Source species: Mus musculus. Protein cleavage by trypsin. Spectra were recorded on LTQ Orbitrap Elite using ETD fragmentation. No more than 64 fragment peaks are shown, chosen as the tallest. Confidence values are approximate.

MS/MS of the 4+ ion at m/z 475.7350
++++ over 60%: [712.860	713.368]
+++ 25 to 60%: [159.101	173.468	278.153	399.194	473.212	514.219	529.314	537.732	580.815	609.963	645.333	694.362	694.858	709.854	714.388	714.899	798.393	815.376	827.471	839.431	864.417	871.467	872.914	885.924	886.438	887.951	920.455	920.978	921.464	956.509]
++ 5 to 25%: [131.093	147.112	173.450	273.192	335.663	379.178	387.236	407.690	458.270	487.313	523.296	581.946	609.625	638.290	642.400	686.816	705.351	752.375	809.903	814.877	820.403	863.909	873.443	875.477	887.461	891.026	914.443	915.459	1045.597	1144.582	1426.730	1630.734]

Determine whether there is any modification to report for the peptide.
No, none to report.

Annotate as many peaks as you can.
z1+ = 131.093 | y1+ = 147.112 | c3+ = 273.192 | y2+ = 278.153 | z5++ = 335.663 | z6++ = 379.178 | c4+ = 387.236 | z3+ = 399.194 | z7++ = 407.690 | c5+ = 458.270 | z8++ = 473.212 | z4+ = 514.219 | c6+ = 529.314 | z9++ = 537.732 | z17+++ = 609.625 | z17+++ iso1 = 609.963 | c7+ = 642.400 | z12++ = 686.816 | c14++ = 694.362 | c14++ iso1 = 694.858 | z15++ = 814.877 | z15++ iso1 = 815.376 | c16++ = 820.403 | c9+ = 827.471 | z16++ = 864.417 | c17++ = 885.924 | c10+ = 956.509 | c12+ = 1144.582

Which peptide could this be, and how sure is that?
- GVVNAALGQEMGSRDHMK (confidence 99%)

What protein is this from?
Intraflagellar transport protein 56 (Ift56, Q8BS45), residues 323 to 340.

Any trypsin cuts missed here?
No cut occurred after R14, so the count is 1.

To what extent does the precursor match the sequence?
From the calculated m/z, 475.7346, an error of +0.9 ppm follows.

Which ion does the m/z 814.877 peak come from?
The annotation at m/z 814.877 is z15++, which stands for the last 15 residues (NAALGQEMGSRDHMK), charge 2+.